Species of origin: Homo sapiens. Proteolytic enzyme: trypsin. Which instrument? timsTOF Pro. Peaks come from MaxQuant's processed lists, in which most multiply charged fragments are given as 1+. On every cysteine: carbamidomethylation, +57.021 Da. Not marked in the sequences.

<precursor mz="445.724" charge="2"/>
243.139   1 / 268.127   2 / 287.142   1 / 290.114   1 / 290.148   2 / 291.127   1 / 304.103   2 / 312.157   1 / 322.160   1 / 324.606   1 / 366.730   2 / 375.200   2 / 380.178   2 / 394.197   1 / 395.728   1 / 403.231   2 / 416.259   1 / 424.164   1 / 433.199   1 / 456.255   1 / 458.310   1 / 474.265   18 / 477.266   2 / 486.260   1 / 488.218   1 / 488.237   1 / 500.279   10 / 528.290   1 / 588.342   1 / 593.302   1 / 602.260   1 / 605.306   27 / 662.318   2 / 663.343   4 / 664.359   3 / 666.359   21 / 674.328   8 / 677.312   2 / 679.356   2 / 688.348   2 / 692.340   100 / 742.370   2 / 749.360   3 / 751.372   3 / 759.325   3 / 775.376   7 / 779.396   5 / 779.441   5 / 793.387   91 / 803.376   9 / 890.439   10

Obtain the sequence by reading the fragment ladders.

The 2+ precursor ion, m/z 445.724, has neutral mass 889.433 Da.

y series, read from the C-terminus, beginning at water plus a proton (19.018):
y2 290.148: +271.130 = a gap, perhaps D + R
y3 403.231: +113.083 = L/I
y4 474.265: +71.034 = A
y5 605.306: +131.041 = M
y6 692.340: +87.034 = S
y7 793.387: +101.047 = T
Last y -> MH+ (whole peptide): 97.05 = P

Sequence with mass gaps: PTSMAL[gap 271.130]. Read L as L or I.

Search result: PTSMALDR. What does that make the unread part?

271.130: DR, 271.128 by calculation
The whole peptide comes to 889.433 Da, against 889.433 measured.

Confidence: 99%
Labelled peaks:
692.34: y6
793.39: y7
605.31: y5
474.27: y4
890.44: precursor
674.33: y6-H2O
775.38: y7-H2O
268.13: b3-H2O
290.15: y2
403.23: y3
456.26: y4-H2O
290.11: internal SMA
488.22: b5